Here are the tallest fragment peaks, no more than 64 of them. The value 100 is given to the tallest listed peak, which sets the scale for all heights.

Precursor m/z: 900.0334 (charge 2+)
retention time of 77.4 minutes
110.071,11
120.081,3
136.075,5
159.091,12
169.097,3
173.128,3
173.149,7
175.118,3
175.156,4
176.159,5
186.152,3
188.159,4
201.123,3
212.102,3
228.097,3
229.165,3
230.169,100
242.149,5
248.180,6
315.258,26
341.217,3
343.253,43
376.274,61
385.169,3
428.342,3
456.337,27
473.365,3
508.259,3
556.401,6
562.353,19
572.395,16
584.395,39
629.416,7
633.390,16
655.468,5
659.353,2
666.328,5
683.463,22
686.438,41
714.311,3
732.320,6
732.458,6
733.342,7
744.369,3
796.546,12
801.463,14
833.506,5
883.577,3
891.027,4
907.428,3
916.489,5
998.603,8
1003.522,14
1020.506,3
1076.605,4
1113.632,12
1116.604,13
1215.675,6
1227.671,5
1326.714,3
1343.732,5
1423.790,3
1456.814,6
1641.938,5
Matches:
#1 [+229.1629]-ILQVLSDDGGPVK[+229.1629] - 0.99
Mods: a TMT 6/10/11-plex tag on the N-terminus and a TMT 6/10/11-plex tag on K13 | Formula: C75[13C]8H141N17[15N]2O24 | Precursor mass error: -4.6 ppm | Intensity explained: 76% | Bond coverage: 11 of 12 | Measured neutral mass: 1798.052 Da | Order taken from the database: P11-V12
Annotation:
m/z 230.169: cleaved tag
m/z 376.274: y1
m/z 343.253: b1
m/z 686.438: y5
m/z 584.395: b3
m/z 456.337: b2
m/z 315.258: a1
m/z 683.463: b4
m/z 572.395: y3
m/z 1003.522: y8
m/z 801.463: y6
m/z 1116.604: y9
m/z 796.546: b5
m/z 1113.632: b8
m/z 998.603: b7
m/z 629.416: y4
m/z 1215.675: y10
m/z 1456.814: y12
m/z 556.401: a3
m/z 655.468: a4
m/z 1227.671: b10
m/z 242.149: int LQ
m/z 1343.732: y11
m/z 916.489: y7
m/z 891.027: precursor-H2O++
m/z 212.102: int GGP
m/z 428.342: a2
m/z 883.577: b6
m/z 201.123: int LS
m/z 173.128: int LS-CO
m/z 1326.714: y11-NH3
m/z 341.217: int LQV
m/z 1423.790: b12

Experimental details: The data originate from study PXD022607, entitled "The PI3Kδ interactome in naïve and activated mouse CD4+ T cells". Sample organism: Mus musculus. Sample details: material: CD4+ T cell blasts; extract: streptavidin affinity purification; mixed: p110δ-AviTag vs control pull-down, unstimulated vs TCR-stimulated. For digestion, trypsin was used. Instrument and fragmentation method: Q Exactive Plus, HCD.